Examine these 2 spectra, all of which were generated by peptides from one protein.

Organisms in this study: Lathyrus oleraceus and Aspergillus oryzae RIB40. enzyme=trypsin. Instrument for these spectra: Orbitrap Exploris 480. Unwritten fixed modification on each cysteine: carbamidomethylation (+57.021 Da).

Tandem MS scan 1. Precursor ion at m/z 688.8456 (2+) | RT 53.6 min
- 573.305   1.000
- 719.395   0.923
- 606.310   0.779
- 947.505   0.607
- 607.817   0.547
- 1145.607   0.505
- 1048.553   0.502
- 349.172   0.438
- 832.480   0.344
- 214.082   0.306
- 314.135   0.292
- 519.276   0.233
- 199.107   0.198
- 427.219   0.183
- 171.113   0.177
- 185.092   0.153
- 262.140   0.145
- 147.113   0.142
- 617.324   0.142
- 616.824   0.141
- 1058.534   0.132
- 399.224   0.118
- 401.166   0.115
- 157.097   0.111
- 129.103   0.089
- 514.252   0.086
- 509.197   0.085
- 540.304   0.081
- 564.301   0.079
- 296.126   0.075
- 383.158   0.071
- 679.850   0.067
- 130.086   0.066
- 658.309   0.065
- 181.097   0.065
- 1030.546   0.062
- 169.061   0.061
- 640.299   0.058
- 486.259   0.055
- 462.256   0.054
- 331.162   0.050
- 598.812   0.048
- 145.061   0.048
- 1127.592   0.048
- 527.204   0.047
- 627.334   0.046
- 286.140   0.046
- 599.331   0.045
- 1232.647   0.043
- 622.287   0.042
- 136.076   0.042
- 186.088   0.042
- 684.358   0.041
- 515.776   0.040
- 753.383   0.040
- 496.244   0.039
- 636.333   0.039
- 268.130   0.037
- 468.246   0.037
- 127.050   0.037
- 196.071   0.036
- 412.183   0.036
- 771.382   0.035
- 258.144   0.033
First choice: GSSPTDIISGISDK (confident)
Marked peaks:
- 573.305   1.000 "y11++"
- 719.395   0.923 "y7"
- 606.310   0.779 "y6"
- 947.505   0.607 "y9"
- 607.817   0.547 "y12-H2O++"
- 1145.607   0.505 "y11"
- 1048.553   0.502 "y10"
- 349.172   0.438 "y3"
- 832.480   0.344 "y8"
- 214.082   0.306 "b3-H2O"
- 314.135   0.292 "int. PTD"
- 519.276   0.233 "y5"
- 199.107   0.198 "int. PT"
- 427.219   0.183 "int. PTDI"
- 171.113   0.177 "int. GI"
- 185.092   0.153 "int. SP"
- 262.140   0.145 "y2"
- 147.113   0.142 "y1"
- 617.324   0.142 "y12++ 13C"
- 616.824   0.141 "y12++"
- 1058.534   0.132 "?"
- 399.224   0.118 "?"
- 401.166   0.115 "int. SPTD"
- 157.097   0.111 "int. SP-CO"
- 129.103   0.089 "y1-H2O"
- 514.252   0.086 "?"
- 509.197   0.085 "?"
- 540.304   0.081 "int. PTDII"
- 564.301   0.079 "y11-H2O++"
- 296.126   0.075 "int. PTD-H2O"
- 383.158   0.071 "?"
- 679.850   0.067 "parent-H2O++"
- 130.086   0.066 "y1-NH3"
- 658.309   0.065 "b7"
- 181.097   0.065 "int. PT-H2O"
- 1030.546   0.062 "y10-H2O"
- 169.061   0.061 "?"
- 640.299   0.058 "b7-H2O"
- 486.259   0.055 "?"
- 462.256   0.054 "y4"
- 331.162   0.050 "y3-H2O"
- 598.812   0.048 "?"
- 145.061   0.048 "b2"
- 1127.592   0.048 "y11-H2O"
- 527.204   0.047 "?"
- 627.334   0.046 "int. PTDIIS"
- 286.140   0.046 "int. SPT"
- 599.331   0.045 "?"
- 1232.647   0.043 "y12"
- 622.287   0.042 "?"
- 136.076   0.042 "?"
- 186.088   0.042 "?"
- 684.358   0.041 "?"
- 515.776   0.040 "y10-H2O++"
- 753.383   0.040 "b8-H2O"
- 496.244   0.039 "?"
- 636.333   0.039 "?"
- 268.130   0.037 "int. SPT-H2O"
- 468.246   0.037 "?"
- 127.050   0.037 "b2-H2O"
- 196.071   0.036 "?"
- 412.183   0.036 "b5-H2O"
- 771.382   0.035 "?"
- 258.144   0.033 "int. ISG"

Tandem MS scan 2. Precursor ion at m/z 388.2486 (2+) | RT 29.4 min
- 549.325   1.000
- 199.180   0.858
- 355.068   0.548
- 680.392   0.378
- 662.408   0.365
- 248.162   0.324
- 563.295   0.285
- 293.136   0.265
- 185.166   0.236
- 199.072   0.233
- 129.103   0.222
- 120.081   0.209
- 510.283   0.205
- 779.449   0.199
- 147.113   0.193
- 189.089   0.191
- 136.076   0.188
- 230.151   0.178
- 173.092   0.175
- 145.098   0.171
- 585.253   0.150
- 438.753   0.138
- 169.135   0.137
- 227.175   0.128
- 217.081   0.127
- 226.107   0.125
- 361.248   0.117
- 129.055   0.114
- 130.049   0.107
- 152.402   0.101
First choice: LISTITK (confident)
Marked peaks:
- 549.325   1.000 "y5"
- 199.180   0.858 "a2"
- 355.068   0.548 "?"
- 680.392   0.378 "?"
- 662.408   0.365 "y6"
- 248.162   0.324 "y2"
- 563.295   0.285 "?"
- 293.136   0.265 "?"
- 185.166   0.236 "?"
- 199.072   0.233 "?"
- 129.103   0.222 "y1-H2O"
- 120.081   0.209 "?"
- 510.283   0.205 "?"
- 779.449   0.199 "?"
- 147.113   0.193 "y1"
- 189.089   0.191 "int. ST"
- 136.076   0.188 "?"
- 230.151   0.178 "y2-H2O"
- 173.092   0.175 "?"
- 145.098   0.171 "?"
- 585.253   0.150 "?"
- 438.753   0.138 "?"
- 169.135   0.137 "?"
- 227.175   0.128 "b2"
- 217.081   0.127 "?"
- 226.107   0.125 "?"
- 361.248   0.117 "y3"
- 129.055   0.114 "?"
- 130.049   0.107 "?"
- 152.402   0.101 "?"

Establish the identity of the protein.
Cell wall mannoprotein 1 (AO090011000119, Q2U193, Aspergillus oryzae).

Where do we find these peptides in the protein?
GSSPTDIISGISDK (25-38), LISTITK (64-70).

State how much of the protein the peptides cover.
The peptides include 21 of the 273 residues of the protein (8%).